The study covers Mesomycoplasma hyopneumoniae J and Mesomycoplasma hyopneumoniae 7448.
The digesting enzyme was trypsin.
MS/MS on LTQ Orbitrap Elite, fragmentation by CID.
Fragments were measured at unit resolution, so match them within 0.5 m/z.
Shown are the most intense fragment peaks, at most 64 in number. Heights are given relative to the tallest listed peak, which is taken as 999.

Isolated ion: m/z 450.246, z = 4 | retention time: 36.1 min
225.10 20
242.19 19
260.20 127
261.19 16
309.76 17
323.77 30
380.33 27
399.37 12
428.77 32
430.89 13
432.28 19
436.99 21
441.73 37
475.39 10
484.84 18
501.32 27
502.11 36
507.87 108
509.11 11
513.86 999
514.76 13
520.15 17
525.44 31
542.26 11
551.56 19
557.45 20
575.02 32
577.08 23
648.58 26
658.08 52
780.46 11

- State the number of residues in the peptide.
  Residue count: 15.

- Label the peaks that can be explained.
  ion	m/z
b2	225.10
y2	260.20
b6++	323.77
b7++	380.33
b8++	436.99
b9++	501.32
b13-H2O+++	507.87
b13+++	513.86
y13+++	525.44
b10++	575.02
y9++	577.08
b11++	648.58

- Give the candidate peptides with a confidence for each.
  SHNLGHLLEFFKDIK - confident, 99%

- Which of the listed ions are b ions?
  b2, b6, b7, b8, b9, b10, b11 and b13.

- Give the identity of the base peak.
  The ion at m/z 513.86 is b13+++, corresponding to the first 13 residues (SHNLGHLLEFFKD), charge 3+.